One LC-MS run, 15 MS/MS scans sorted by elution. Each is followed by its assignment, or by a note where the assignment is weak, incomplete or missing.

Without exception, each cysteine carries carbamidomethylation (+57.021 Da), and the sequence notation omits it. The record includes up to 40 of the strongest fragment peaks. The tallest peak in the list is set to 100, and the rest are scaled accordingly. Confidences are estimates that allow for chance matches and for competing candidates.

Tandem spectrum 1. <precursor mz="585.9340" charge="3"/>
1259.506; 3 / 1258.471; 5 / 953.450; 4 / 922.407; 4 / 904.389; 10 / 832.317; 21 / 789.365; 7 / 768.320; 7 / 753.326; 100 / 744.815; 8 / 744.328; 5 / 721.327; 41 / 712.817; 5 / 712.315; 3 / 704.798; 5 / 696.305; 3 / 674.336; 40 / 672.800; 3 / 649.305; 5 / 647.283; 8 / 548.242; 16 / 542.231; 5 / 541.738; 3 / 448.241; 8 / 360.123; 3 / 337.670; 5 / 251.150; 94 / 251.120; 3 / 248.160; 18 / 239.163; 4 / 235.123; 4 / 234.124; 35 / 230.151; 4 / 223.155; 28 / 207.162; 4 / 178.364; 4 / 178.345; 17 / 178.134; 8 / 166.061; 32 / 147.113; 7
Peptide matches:
  LHPDM(+15.99)NKDDPEAETK (0.99)
Fragment annotation:
- 753.33: y13^2
- 251.15: b2
- 721.33: y13-CH4SO^2
- 674.34: y6
- 223.16: a2
- 248.16: y2
- 548.24: y14^3
- 904.39: y8
- 744.82: y13-NH3^2
- 448.24: y4
- 647.28: y11^2
- 789.37: y7
- 147.11: y1
- 704.80: y12^2
- 337.67: y6^2
- 230.15: y2-H2O
- 672.80: y12-CH4SO^2
- 360.12: int PDM(+15.99)

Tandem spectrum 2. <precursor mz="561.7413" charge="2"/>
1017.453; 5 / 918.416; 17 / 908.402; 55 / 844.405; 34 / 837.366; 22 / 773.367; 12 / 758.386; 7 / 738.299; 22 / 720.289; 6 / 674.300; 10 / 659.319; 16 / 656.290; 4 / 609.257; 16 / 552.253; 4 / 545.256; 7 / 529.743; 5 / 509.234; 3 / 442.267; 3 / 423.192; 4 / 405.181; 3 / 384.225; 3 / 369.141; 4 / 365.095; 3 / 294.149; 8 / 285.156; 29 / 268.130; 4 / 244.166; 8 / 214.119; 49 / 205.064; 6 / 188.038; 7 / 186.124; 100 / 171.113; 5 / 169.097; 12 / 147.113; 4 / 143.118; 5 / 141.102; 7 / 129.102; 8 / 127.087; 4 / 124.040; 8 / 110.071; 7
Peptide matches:
  GM(+15.99)CVGCPTPK (0.90)
Fragment annotation:
- 918.42: y8
- 659.32: y6
- 129.10: y1-H2O
- 244.17: y2
- 758.39: y7
- 205.06: b2
- 529.74: prec-CH4SO^2
- 147.11: y1
- 365.10: b3
- 442.27: y4
Likely co-fragmented peptide: NVAVEGEEM(+15.99)K (2+), giving b2 214.12, b3 285.16, y2 294.15, b4 384.23, y3 423.19, y5 609.26, y6 738.30, y7 837.37, y8 908.40

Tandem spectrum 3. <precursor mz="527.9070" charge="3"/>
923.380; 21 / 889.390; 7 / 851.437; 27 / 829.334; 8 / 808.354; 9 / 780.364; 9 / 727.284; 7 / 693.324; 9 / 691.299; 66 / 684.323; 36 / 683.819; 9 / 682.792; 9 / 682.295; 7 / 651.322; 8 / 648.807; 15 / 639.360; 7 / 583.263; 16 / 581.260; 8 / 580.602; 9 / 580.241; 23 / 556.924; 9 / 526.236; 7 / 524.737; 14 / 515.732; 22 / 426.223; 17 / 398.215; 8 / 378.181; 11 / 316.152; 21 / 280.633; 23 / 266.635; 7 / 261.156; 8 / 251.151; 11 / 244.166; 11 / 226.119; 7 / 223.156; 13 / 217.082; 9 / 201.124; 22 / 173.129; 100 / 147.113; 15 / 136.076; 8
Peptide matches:
  SLSENKDDLSDCAK (0.99)
Fragment annotation:
- 173.13: a2
- 691.30: y12^2
- 580.24: y5
- 201.12: b2
- 316.15: int DLS
- 923.38: y8
- 583.26: y10^2
- 147.11: y1
- 378.18: y3
- 693.32: y6
- 682.79: b12^2
- 217.08: int SE
- 808.35: y7
- 526.24: y9^2
- 682.30: y12-H2O^2
- 889.39: b8

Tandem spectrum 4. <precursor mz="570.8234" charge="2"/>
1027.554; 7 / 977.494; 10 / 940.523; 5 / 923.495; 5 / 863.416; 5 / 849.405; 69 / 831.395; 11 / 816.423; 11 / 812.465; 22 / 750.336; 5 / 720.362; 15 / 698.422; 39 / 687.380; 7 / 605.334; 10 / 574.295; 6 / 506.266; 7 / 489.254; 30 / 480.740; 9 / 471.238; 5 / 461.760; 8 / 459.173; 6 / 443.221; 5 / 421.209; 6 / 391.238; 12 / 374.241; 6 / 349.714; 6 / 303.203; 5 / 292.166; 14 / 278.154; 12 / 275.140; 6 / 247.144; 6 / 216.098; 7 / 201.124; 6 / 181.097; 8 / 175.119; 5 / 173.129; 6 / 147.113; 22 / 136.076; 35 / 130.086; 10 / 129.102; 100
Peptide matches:
  LSQNPNLAGVK (0.99)
Fragment annotation:
- 129.10: y1-H2O
- 698.42: y7
- 147.11: y1
- 812.47: y8
- 130.09: y1-NH3
- 1027.55: y10
- 374.24: y4
- 201.12: b2
- 349.71: y7^2
- 173.13: a2
- 940.52: y9
- 443.22: b4
- 303.20: y3
- 923.50: y9-NH3
Likely co-fragmented peptide: YKEDVDLMK (2+), giving y2 278.15, b2 292.17, y3 391.24, b3 421.21, y4 506.27, y5 605.33, y6 720.36, b6 750.34, y7 849.41, b7 863.42, y8 977.49

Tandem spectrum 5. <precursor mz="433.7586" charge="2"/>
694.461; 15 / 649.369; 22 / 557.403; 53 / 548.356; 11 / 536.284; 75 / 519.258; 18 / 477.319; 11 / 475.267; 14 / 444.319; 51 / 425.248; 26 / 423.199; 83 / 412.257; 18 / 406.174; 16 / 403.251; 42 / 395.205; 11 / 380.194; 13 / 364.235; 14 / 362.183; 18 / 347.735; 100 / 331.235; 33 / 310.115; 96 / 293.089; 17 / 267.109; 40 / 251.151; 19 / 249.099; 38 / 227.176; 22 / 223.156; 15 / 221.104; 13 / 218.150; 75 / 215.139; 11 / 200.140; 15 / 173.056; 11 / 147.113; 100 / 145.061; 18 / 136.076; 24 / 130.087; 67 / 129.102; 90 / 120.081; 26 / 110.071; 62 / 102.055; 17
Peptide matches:
  HVEGLLAK (0.95)
Fragment annotation:
- 147.11: y1
- 129.10: y1-H2O
- 423.20: b4
- 536.28: b5
- 218.15: y2
- 130.09: y1-NH3
- 110.07: immonium H
- 444.32: y4
- 331.24: y3
- 425.25: prec-NH3^2
- 227.18: int LL
- 649.37: b6
- 102.06: immonium E
- 200.14: y2-H2O
- 395.21: a4

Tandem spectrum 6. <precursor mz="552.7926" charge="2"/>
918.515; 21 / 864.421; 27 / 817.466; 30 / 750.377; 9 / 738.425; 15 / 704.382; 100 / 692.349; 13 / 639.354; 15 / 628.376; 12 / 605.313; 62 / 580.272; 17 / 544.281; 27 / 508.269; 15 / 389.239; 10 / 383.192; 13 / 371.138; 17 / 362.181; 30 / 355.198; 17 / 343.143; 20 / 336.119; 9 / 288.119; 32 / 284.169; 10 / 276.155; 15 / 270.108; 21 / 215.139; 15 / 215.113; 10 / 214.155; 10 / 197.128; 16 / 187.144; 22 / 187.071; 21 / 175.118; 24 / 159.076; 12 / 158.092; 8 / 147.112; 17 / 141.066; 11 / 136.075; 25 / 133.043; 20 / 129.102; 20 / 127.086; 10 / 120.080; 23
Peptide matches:
  ADTLVSEIEK (0.99)
Fragment annotation:
- 704.38: y6
- 605.31: y5
- 288.12: b3
- 817.47: y7
- 544.28: prec-NH3^2
- 187.14: int TL-CO
- 918.52: y8
- 187.07: b2
- 270.11: b3-H2O
- 129.10: y1-H2O
- 147.11: y1
- 197.13: int TL-H2O
- 215.14: int TL
- 508.27: y9-H2O^2
- 276.16: y2
- 383.19: b4-H2O
- 159.08: a2
- 389.24: y3

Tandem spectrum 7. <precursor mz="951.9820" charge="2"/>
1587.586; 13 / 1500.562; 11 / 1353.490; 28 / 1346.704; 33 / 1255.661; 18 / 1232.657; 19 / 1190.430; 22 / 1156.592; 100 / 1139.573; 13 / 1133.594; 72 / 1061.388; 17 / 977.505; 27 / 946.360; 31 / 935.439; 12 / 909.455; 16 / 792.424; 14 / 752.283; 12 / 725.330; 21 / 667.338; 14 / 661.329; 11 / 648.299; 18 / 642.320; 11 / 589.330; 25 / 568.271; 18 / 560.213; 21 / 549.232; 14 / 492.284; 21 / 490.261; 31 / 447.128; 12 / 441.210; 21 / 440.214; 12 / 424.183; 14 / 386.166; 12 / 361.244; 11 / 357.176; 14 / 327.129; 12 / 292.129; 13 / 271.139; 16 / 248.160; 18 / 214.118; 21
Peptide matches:
  AAVDAGYVPNDLQVGQTGK (0.90)
Fragment annotation:
- 1156.59: y11
- 490.26: y5
- 589.33: y6
- 1255.66: y12
- 648.30: b7
- 568.27: int PNDLQ
- 357.18: b4
- 667.34: int PNDLQV
- 292.13: int AGY
- 1139.57: y11-NH3
- 327.13: int PND
- 440.21: int PNDL

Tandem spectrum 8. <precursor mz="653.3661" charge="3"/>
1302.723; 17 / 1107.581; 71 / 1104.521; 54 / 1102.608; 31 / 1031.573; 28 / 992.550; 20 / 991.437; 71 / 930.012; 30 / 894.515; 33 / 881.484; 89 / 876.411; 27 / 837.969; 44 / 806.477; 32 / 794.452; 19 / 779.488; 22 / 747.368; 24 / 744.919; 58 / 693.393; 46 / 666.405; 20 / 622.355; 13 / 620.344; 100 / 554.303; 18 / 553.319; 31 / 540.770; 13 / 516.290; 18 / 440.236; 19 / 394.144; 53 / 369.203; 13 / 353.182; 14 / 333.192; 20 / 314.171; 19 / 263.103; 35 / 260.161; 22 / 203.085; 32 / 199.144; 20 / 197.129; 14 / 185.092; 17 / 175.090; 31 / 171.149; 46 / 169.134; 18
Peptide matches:
  VPSSVSVTVAHDLLLAGHR (0.99)
Fragment annotation:
- 620.34: y18^3
- 881.48: y17^2
- 744.92: y14^2
- 837.97: y16^2
- 894.52: y8
- 553.32: y5
- 1102.61: y10
- 930.01: y18^2
- 1031.57: y9
- 779.49: y7
- 666.41: y6
- 440.24: y4
- 794.45: y15^2
- 169.13: a2
- 516.29: y9^2
- 1302.72: y12
- 197.13: b2
- 353.18: b4-H2O
- 369.20: y3

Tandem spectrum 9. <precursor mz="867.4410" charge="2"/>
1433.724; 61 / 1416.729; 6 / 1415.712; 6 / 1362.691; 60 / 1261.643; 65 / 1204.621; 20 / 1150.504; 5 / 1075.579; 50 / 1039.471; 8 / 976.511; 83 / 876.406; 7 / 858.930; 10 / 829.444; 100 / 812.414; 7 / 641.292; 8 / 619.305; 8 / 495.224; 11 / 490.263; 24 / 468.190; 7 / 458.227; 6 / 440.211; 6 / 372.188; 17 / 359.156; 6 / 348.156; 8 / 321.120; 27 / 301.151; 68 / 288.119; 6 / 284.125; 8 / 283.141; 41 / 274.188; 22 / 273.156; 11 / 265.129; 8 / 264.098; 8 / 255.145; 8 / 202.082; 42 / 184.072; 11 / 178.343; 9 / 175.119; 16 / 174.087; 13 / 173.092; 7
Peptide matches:
  NSVATGEVFPLESEVR (0.99)
Fragment annotation:
- 829.44: y7
- 976.51: y8
- 301.15: b3
- 1261.64: y11
- 1433.72: y13
- 1362.69: y12
- 1075.58: y9
- 202.08: b2
- 283.14: b3-H2O
- 490.26: y4
- 274.19: y2
- 1204.62: y10
- 372.19: b4
- 175.12: y1
- 174.09: a2
- 273.16: a3
- 184.07: b2-H2O
- 858.93: prec-NH3^2
- 284.13: b3-NH3
- 641.29: b7-H2O
- 619.31: y5
- 173.09: int AT
- 812.41: y7-NH3
- 359.16: int ATGE
- 288.12: int TGE
- 1415.71: y13-H2O

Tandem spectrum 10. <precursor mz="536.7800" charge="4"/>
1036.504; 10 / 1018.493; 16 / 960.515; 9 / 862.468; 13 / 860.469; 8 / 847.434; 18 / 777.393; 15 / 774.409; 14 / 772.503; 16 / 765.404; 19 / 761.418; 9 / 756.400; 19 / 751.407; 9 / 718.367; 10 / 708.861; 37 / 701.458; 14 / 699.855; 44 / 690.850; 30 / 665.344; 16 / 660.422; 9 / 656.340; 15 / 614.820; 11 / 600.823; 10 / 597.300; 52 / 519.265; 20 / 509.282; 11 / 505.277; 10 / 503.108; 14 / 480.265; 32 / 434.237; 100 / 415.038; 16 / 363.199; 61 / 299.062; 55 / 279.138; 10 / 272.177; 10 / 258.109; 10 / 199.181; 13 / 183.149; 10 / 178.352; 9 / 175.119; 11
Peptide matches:
  EMGFHLIAHPLTSLYASTR (0.90)
Fragment annotation:
- 434.24: y4
- 363.20: y3
- 597.30: y5
- 708.86: b13-H2O^2
- 765.40: b14-H2O^2
- 1018.49: b9-H2O
- 665.34: b12-H2O^2
- 774.41: b14^2
- 614.82: b11-H2O^2
- 175.12: y1
- 1036.50: b9

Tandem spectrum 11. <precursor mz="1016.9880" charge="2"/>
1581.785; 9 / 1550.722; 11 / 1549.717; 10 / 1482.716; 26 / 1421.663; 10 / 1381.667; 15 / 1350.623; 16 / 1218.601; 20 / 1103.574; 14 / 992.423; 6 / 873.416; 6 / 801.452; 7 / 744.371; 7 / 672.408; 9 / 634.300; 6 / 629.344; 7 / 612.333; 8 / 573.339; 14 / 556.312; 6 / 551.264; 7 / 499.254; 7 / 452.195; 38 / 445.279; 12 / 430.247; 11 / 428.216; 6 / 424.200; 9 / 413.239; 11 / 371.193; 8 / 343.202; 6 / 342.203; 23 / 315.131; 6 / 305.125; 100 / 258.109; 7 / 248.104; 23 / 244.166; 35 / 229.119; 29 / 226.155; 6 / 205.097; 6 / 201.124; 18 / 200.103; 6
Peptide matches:
  DLIAAGAAGCFLEDQAWPK (0.90)
Fragment annotation:
- 244.17: y2
- 229.12: b2
- 342.20: b3
- 201.12: a2
- 1350.62: y11
- 430.25: y3
- 413.24: b4
- 1550.72: y14 isotope
- 1549.72: y14
- 1421.66: y12
- 612.33: b7
- 629.34: y5
- 744.37: y6
- 873.42: y7
- 315.13: int DQA
- 200.10: int AAG
- 226.16: y2-H2O

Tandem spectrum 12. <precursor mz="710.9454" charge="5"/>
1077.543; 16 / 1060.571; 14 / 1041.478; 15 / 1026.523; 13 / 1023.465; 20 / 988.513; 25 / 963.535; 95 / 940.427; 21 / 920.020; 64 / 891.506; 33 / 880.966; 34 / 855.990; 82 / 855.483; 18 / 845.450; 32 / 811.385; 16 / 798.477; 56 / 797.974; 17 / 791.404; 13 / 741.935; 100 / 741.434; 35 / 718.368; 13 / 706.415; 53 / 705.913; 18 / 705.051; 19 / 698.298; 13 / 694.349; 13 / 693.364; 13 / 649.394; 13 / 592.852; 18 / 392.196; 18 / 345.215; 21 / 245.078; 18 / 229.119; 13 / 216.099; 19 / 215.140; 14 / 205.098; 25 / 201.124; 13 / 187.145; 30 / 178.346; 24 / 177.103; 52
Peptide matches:
  TALHDCLETIDETLDELHETVEDLHLYPTK (0.90)
Fragment annotation:
- 940.43: b8
- 345.22: y3
- 1023.47: b9-H2O
- 811.39: b7
- 1041.48: b9
- 791.40: y13^2
- 698.30: b6
- 1026.52: y17^2
- 718.37: y18^3

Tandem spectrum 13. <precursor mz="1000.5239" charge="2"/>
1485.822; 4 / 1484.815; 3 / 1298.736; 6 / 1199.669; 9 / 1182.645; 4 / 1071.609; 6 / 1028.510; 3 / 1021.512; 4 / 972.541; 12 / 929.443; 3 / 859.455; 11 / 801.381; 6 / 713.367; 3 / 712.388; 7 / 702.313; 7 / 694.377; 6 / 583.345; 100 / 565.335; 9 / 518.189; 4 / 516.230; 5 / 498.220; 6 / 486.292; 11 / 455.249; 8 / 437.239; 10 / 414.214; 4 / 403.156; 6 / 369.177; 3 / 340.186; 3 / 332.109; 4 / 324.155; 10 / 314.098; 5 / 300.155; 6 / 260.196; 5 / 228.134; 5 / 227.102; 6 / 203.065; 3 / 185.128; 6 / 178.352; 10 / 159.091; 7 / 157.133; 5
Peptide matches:
  ALDSEWVQVIFEPPEIK (0.99)
Fragment annotation:
- 583.35: y5
- 972.54: y8
- 486.29: y4
- 859.46: y7
- 324.16: int EPP
- 437.24: int PPEI
- 1199.67: y10
- 565.34: y5-H2O
- 712.39: y6
- 159.09: immonium W
- 702.31: b6
- 1298.74: y11
- 694.38: y6-H2O
- 1071.61: y9
- 185.13: b2
- 300.16: b3
- 801.38: b7
- 227.10: int EP
- 498.22: b5-H2O
- 157.13: a2
- 516.23: b5
- 314.10: int DSE-H2O
- 228.13: int VQ
- 260.20: y2
- 1182.65: y10-NH3
- 518.19: int DSEW
- 332.11: int DSE
- 1485.82: y12 isotope
- 414.21: int WVQ
- 203.07: int DS
- 929.44: b8
- 369.18: b4-H2O
- 1484.82: y12
- 340.19: int PEI
- 1028.51: b9

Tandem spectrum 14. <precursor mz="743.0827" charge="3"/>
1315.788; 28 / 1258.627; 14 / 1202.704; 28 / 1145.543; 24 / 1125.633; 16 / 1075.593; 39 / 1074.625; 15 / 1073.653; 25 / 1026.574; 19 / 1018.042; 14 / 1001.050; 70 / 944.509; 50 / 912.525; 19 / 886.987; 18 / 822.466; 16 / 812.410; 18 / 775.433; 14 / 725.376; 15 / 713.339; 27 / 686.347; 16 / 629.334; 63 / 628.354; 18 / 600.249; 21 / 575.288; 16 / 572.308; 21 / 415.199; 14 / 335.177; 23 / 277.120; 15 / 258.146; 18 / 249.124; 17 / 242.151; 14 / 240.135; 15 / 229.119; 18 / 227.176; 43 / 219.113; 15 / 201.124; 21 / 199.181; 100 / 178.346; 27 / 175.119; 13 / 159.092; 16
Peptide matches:
  LILDENDVIEGLKEVLVGMK (0.90)
Fragment annotation:
- 199.18: a2
- 1001.05: y18^2
- 944.51: y17^2
- 227.18: b2
- 1202.70: y11
- 1315.79: y12
- 1073.65: y10
- 335.18: y3
- 886.99: y16^2
- 822.47: y15^2
- 775.43: y7

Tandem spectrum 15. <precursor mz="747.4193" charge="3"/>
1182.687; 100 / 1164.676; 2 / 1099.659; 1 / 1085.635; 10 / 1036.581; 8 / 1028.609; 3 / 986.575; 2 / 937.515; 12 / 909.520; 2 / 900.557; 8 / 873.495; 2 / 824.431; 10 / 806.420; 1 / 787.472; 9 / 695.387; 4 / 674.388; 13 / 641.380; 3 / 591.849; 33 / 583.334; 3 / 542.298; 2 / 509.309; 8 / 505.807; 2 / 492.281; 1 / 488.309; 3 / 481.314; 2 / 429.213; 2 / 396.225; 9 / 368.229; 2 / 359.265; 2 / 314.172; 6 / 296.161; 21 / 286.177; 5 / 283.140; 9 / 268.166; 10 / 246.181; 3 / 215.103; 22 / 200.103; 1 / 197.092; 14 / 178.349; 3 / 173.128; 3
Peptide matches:
  AQSIATVEQAAALIEELLLEK (0.60)
Fragment annotation:
- 873.50: y7
- 986.58: y8
- 200.10: b2
- 1099.66: y9

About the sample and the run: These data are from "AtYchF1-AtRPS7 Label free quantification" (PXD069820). The biological source of the sample is Arabidopsis thaliana. For digestion, trypsin was used. The mass spectrometer used was Orbitrap Fusion Lumos, with HCD as the fragmentation method.